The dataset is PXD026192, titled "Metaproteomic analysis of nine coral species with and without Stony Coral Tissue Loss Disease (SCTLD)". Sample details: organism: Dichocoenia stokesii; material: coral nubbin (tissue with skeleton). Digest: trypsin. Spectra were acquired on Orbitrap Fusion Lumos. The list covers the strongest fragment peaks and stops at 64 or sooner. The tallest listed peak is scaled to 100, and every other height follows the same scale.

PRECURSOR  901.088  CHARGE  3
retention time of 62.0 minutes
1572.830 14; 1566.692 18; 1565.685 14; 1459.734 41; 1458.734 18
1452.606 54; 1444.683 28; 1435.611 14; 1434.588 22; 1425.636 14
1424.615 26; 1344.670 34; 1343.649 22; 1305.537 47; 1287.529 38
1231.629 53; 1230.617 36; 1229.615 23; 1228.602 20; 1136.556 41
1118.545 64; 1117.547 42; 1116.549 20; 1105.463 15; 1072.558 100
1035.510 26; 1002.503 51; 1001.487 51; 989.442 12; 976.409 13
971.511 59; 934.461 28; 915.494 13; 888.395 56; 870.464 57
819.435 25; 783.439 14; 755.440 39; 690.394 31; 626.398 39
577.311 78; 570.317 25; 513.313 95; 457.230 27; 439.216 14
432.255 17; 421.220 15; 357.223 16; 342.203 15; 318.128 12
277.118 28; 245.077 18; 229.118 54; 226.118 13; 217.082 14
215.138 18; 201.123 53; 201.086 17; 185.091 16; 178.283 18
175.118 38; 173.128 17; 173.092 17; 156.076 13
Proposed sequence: EAFELFDHDGSGFITTDEIGVVM(ox)R (0.99)
Mods: oxidation on M23; Elemental formula: C119H177N29O41S; Monoisotopic mass: 2700.2377 Da; Cleavages seen: 12 of 23; Precursor neutral mass: 2700.242 Da
Peak annotations:
y10-64	1072.558
y5-64	513.313
y5	577.311
y10-18	1118.545
y9-64	971.511
y8-64	870.464
b13	1452.606
y11-18	1231.629
b12	1305.537
y10	1136.556
y6-64	626.398
y7-64	755.440
b12-18	1287.529
y1	175.118
y6	690.394
y8	934.461
y9	1035.510
a13	1424.615
y7	819.435
b13-18	1434.588
b14+i	1566.692
a2	173.092
b2	201.086
y3-64	357.223
y3	421.220
b14	1565.685
TTD internal	318.128
b8	989.442